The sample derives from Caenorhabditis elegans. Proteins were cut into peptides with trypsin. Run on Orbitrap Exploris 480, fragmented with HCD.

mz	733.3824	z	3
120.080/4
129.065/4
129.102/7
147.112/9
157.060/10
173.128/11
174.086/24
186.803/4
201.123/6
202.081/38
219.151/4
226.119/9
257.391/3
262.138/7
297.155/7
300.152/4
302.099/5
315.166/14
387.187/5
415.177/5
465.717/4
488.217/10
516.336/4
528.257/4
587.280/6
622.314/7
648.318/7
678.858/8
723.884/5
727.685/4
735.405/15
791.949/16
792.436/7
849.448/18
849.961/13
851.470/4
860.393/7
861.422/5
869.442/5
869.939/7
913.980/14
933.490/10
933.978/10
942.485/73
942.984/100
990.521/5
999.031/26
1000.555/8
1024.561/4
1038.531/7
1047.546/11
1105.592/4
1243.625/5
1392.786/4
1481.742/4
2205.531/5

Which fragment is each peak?
942.984 (y16^2 13C), 942.485 (y16^2), 202.081 (b2), 999.031 (y17^2), 174.086 (a2), 849.448 (y14^2), 791.949 (y13^2), 735.405 (y12^2), 315.166 (b3), 913.980 (y15^2), 173.128 (int SL-28), 933.978 (y16-17^2), 933.490 (y16-18^2), 147.112 (y1), 678.858 (y11^2), 297.155 (b3-18), 129.102 (y1-18), 860.393 (y7), 262.138 (y2), 622.314 (y10^2), 648.318 (y5), 201.123 (int SL), 1243.625 (y10), 302.099 (int GED), 990.521 (y17-17^2), 387.187 (int EEK), 300.152 (int LGE)

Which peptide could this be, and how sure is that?
NSLGEDILLNLRPDEEKDK, 0.99

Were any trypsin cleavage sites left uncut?
missed=1; after K17.